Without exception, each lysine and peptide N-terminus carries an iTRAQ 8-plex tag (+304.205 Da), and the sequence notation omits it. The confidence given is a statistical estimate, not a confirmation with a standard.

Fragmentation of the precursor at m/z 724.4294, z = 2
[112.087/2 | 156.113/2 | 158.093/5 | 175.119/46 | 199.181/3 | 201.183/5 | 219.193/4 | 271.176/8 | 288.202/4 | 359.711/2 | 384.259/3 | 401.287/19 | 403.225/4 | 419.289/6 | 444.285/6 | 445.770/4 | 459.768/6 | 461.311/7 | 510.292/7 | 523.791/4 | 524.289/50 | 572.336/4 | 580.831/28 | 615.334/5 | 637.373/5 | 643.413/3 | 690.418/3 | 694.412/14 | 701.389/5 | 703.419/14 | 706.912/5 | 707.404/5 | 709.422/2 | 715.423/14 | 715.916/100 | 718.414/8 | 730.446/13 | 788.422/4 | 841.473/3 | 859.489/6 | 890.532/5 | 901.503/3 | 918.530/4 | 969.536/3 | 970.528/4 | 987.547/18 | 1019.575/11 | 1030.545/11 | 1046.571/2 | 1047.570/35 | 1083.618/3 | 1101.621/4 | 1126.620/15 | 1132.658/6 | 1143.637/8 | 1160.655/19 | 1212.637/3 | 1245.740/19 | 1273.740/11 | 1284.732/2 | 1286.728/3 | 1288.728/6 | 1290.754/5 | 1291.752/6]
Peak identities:
- 175.119: y1
- 288.202: y2
- 401.287: y3
- 643.413: y5
- 730.446: y6
- 859.489: y7
- 987.547: y8
- 461.311: b1
- 718.414: b3
- 403.225: b4^2
- 918.530: b5
- 459.768: b5^2
- 1047.570: b6
- 524.289: b6^2
- 1160.655: b7
- 580.831: b7^2
- 1273.740: b8
- 637.373: b8^2
- 158.093: y1-NH3
- 271.176: y2-NH3
- 384.259: y3-NH3
- 841.473: y7-H2O
- 969.536: y8-H2O
- 970.528: y8-NH3
- 701.389: b3-NH3
- 788.422: b4-NH3
- 901.503: b5-NH3
- 1030.545: b6-NH3
- 1143.637: b7-NH3
- 690.418: a3
- 890.532: a5
- 1019.575: a6
- 1132.658: a7
- 1245.740: a8
- 715.423: prec-H2O^2
- 715.916: prec-NH3^2
- 112.087: immonium R-NH3
Interpretation: RQESLELIR
P(correct): 99%
Close rivals: -
Modifications: only the fixed ones
Mass error: -1.3 ppm
Share of listed intensity explained: 78%
Residues the ladder does not order: none

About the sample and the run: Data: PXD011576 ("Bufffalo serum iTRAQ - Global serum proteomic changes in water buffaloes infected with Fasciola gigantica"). Sample source (organism): Bos taurus. The study examines how infection with the liver fluke Fasciola gigantica changes the serum proteome of water buffaloes, in search of diagnostic biomarkers. Infected and mock-infected buffaloes were sampled at 3, 42 and 70 days post-infection, and pooled serum samples were compared by iTRAQ 8-plex labelling. Selected proteins were then validated by PRM. Recorded for this sample: material: serum; extract: abundant protein depletion (ProteoMiner), tryptic peptides. Protease for the digest: trypsin. Instrument: LTQ Orbitrap; fragmentation: HCD.